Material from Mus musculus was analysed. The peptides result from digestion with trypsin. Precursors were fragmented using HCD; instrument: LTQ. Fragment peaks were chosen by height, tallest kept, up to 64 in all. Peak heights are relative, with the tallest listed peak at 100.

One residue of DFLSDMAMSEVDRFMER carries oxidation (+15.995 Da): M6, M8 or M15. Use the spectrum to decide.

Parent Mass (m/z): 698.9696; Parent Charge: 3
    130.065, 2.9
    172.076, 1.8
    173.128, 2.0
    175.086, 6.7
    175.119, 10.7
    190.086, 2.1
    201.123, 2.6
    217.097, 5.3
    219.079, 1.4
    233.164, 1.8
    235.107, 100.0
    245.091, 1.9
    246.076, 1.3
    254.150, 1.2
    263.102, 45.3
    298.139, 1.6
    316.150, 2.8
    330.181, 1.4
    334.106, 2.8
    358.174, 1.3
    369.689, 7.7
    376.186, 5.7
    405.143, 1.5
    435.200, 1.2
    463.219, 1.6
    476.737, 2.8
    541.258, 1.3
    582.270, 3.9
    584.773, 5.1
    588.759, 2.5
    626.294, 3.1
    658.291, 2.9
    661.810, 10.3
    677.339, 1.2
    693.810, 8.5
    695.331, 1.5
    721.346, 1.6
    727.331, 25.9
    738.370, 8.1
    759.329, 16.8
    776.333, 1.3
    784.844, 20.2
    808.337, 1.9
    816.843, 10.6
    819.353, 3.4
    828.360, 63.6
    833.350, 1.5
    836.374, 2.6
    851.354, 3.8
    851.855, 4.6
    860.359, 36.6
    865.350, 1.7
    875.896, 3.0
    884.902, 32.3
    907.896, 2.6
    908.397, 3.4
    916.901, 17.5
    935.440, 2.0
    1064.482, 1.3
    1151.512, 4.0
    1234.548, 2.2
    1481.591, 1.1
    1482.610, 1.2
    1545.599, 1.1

A modification at M8 accounts for y10++ at 658.291 and y11++ at 693.810, whereas one at M6 does not. M8 accounts for y5++ at 369.689, y9++ at 584.773 and y5 at 738.370, which M15 cannot do. Localized to M8: DFLSDMAM(ox)SEVDRFMER.

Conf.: 99%
Fragment matches:
175.119  y1
435.200  y3
582.270  y4
738.370  y5
369.689  y5++
476.737  y7++
541.258  y8++
584.773  y9++
658.291  y10++
693.810  y11++
759.329  y12++
816.843  y13++
860.359  y14++
916.901  y15++
263.102  b2
376.186  b3
463.219  b4
721.346  y5-NH3
836.374  y6-NH3
935.440  y7-NH3
1064.482  y8-NH3
1151.512  y9-NH3
626.294  y10-CH4SO++
661.810  y11-CH4SO++
727.331  y12-CH4SO++
784.844  y13-CH4SO++
808.337  y13-NH3++
828.360  y14-CH4SO++
851.354  y14-H2O++
884.902  y15-CH4SO++
907.896  y15-H2O++
245.091  b2-H2O
358.174  b3-H2O
235.107  a2
173.128  internal-LS-CO
201.123  internal-LS
219.079  internal-AM(ox)
298.139  internal-LSD-H2O
316.150  internal-LSD
334.106  internal-SDM
405.143  internal-SDMA
851.855  y14-H2O++ M+1
908.397  y15-H2O++ M+1